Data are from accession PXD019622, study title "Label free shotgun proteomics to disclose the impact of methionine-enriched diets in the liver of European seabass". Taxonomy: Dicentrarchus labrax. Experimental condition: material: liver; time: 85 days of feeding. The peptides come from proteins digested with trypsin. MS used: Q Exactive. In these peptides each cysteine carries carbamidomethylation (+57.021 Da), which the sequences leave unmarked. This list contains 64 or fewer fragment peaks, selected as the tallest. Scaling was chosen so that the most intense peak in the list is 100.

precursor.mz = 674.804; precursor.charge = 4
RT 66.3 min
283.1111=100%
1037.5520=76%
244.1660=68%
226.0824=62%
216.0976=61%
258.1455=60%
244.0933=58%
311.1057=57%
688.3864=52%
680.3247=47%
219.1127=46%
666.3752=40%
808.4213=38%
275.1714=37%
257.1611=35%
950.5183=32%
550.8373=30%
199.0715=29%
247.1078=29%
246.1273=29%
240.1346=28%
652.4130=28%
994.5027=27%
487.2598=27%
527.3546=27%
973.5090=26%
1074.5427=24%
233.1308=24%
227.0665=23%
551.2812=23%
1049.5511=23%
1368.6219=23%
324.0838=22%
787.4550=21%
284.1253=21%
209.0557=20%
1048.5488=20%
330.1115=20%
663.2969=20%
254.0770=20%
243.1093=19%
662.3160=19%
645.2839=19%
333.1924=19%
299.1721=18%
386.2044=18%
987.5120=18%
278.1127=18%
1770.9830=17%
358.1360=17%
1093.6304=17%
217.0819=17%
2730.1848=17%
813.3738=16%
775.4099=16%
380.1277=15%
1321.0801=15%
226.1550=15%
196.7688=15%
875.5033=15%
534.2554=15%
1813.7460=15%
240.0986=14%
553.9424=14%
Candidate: NENQDTQIEKEDEEWKEFEQK, fairly confident, 90%
Modified residues: none | Explained intensity: 30% | Backbone bonds with an ion: 7 of 20 | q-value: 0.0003 | Source protein: CDV3 homolog (CDV3, E6ZJ81) | Position in protein: 53-73 | Organism: Dicentrarchus labrax | Neutral mass: 2695.187 Da
Assigned peaks:
283.1111=100% ?
1037.5520=76% ?
244.1660=68% ?
226.0824=62% b2-H2O
216.0976=61% a2
258.1455=60% y2-NH3
244.0933=58% b2
311.1057=57% ?
688.3864=52% ?
680.3247=47% y5
219.1127=46% ?
666.3752=40% ?
808.4213=38% y6
275.1714=37% y2
257.1611=35% y2-H2O
950.5183=32% ?
550.8373=30% ?
199.0715=29% ?
247.1078=29% ?
246.1273=29% ?
240.1346=28% ?
652.4130=28% ?
994.5027=27% y7
487.2598=27% ?
527.3546=27% ?
973.5090=26% ?
1074.5427=24% ?
233.1308=24% ?
227.0665=23% b2-NH3
551.2812=23% y4
1049.5511=23% ?
1368.6219=23% ?
324.0838=22% ?
787.4550=21% ?
284.1253=21% ?
209.0557=20% ?
1048.5488=20% ?
330.1115=20% ?
663.2969=20% y5-NH3
254.0770=20% ?
243.1093=19% ?
662.3160=19% y5-H2O
645.2839=19% ?
333.1924=19% ?
299.1721=18% ?
386.2044=18% y3-H2O
987.5120=18% ?
278.1127=18% ?
1770.9830=17% ?
358.1360=17% b3
1093.6304=17% ?
217.0819=17% ?
2730.1848=17% ?
813.3738=16% ?
775.4099=16% ?
380.1277=15% ?
1321.0801=15% ?
226.1550=15% ?
196.7688=15% ?
875.5033=15% ?
534.2554=15% y4-NH3
1813.7460=15% ?
240.0986=14% ?
553.9424=14% ?